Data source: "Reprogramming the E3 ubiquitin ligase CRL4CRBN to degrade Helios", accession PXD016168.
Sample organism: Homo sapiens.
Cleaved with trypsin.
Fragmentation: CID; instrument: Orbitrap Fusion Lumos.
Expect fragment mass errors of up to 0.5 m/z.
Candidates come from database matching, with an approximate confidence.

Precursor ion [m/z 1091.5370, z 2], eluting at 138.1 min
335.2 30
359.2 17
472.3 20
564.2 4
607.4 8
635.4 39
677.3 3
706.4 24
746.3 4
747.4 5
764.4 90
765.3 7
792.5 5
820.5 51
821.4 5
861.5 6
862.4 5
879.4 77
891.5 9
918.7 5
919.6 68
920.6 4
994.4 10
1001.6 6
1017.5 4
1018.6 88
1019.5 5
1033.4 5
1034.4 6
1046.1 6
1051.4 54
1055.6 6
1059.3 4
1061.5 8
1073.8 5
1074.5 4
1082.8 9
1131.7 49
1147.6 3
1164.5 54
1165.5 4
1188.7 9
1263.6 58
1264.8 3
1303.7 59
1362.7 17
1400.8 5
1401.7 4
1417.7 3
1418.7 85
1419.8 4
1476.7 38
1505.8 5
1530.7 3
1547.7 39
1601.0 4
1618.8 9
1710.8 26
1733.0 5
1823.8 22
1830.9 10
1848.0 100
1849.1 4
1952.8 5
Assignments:
335.2 y2+
564.2 y4+
677.3 y5+
764.4 y6+
879.4 y7+
994.4 y8+
1051.4 y9+
1164.5 y10+
1263.6 y11+
1362.7 y12+
1476.7 y13+
1547.7 y14+
1710.8 y15+
1823.8 y16+
359.2 b1+
472.3 b2+
635.4 b3+
706.4 b4+
820.5 b5+
919.6 b6+
1018.6 b7+
1131.7 b8+
1188.7 b9+
1303.7 b10+
1418.7 b11+
1505.8 b12+
1618.8 b13+
1733.0 b14+
1848.0 b15+
746.3 y6-H2O+
747.4 y6-NH3+
861.5 y7-H2O+
1033.4 y9-H2O+
1034.4 y9-NH3+
1530.7 y14-NH3+
1001.6 b7-NH3+
1400.8 b11-H2O+
1601.0 b13-H2O+
1830.9 b15-NH3+
607.4 a3+
792.5 a5+
891.5 a6+
1082.8 precursor-H2O++
765.3 y6+ isotope
821.4 b5+ isotope
920.6 b6+ isotope
1019.5 b7+ isotope
1165.5 y10+ isotope
1264.8 y11+ isotope
1419.8 b11+ isotope
1849.1 b15+ isotope
Suggested sequence: [TMT6plex]-ELYANVVLGDDSLNDC[Carbamidomethyl]R
Est. probability: 99%
Mods: a TMT 6/10/11-plex tag on the N-terminus and carbamidomethylation on C16 | Chemical formula: C89[13C]4H149N24[15N]O33S | Precursor mass error: +0.9 ppm | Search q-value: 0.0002 | Source protein: E3 ubiquitin-protein ligase UHRF1 (UHRF1, Q96T88) | Location: 254-270 | Species: Homo sapiens | Neutral mass: 2181.059 Da